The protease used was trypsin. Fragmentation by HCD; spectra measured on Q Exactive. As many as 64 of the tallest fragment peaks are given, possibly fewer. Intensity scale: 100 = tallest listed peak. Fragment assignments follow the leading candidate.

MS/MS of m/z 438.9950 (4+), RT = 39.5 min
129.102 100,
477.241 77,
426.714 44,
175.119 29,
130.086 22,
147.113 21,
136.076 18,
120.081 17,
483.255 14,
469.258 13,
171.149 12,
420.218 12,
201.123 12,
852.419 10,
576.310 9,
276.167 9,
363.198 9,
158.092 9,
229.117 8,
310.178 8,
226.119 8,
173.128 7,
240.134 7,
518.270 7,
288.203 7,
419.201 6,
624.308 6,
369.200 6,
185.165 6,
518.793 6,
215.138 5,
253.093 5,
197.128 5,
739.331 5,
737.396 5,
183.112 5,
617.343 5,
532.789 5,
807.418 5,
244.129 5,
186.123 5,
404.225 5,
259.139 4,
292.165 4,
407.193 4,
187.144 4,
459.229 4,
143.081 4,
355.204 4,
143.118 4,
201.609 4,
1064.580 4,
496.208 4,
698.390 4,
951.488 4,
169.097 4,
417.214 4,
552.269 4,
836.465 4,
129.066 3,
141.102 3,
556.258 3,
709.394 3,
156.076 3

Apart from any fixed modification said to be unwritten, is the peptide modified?
Nope.

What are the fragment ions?
y1+ +R	175.119
y2+ +T	276.167
y3+ +S	363.198
y4+ +G	420.218
y5+ +G	477.241
y6+ +V	576.310
b2+ +ID	229.117
b7+	737.396
b7++	369.200
b8+ +D	852.419
b8++	426.714
b9++ +I	483.255
b10+ +V	1064.580
b10++	532.789
y1-NH3+	158.092
y2-NH3+	259.139
y4-H2O++	201.609
y5-H2O+	459.229
a2+	201.123
a7+	709.394
internal KG	186.123
internal DK	244.129
internal HD	253.093

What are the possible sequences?
1. IDKGSVHDIVLVGGSTR (prob. 0.99)

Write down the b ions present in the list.
b2, b7, b8, b9 and b10.

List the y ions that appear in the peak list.
y1, y2, y3, y4, y5 and y6.

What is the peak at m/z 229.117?
The peak at m/z 229.117 comes from b2+, that is, the first 2 residues (ID), charge 1+.